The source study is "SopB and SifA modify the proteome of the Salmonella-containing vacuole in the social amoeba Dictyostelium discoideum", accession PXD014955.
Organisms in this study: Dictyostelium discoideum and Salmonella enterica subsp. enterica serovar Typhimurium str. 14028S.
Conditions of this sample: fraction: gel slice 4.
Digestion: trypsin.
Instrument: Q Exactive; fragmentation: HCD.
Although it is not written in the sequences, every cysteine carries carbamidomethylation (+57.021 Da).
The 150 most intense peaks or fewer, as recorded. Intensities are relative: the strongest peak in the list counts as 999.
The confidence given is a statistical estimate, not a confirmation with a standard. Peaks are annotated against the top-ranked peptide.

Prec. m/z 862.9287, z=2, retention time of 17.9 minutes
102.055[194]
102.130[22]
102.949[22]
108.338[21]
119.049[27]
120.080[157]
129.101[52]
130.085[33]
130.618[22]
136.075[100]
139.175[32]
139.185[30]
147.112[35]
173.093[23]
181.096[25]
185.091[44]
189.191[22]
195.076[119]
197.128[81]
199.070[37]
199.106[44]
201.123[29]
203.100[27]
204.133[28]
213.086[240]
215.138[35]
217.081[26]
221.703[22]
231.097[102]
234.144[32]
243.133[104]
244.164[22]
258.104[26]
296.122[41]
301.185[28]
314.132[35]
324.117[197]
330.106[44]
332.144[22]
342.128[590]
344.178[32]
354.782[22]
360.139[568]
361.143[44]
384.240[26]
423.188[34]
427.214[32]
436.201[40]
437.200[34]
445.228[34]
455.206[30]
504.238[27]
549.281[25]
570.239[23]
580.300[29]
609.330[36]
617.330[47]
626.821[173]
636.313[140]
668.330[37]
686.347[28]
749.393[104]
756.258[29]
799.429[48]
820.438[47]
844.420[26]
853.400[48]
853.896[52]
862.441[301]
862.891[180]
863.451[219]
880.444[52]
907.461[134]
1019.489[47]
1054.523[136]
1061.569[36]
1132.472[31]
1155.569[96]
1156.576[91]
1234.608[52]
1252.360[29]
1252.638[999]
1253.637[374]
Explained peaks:
102.055 a1
120.080 immonium F
129.101 y1-H2O
130.085 y1-NH3
147.112 y1
181.096 internal PT-H2O
199.106 internal PT
201.123 internal LS
203.100 a2
213.086 b2-H2O
215.138 internal EI-CO
231.097 b2
234.144 y2
243.133 internal EI
332.144 a3
342.128 b3-H2O
344.178 internal TEI
360.139 b3
361.143 b3 M+1
436.201 y4
445.228 y9-H2O++
455.206 b4-H2O
549.281 y5
617.330 internal PTFSAL
626.821 y12++
636.313 y6
749.393 y7
820.438 y8
907.461 y9
1054.523 y10
1155.569 y11
1156.576 y11 M+1
1234.608 y12-H2O
1252.638 y12
1253.637 y12 M+1
Proposed peptides:
  ETEIPTFSALSISDSK 99%
Modified residues: none | Calculated mass: 1723.8516 Da | Matched intensity: 66% | Cleavages seen: 13 of 15 | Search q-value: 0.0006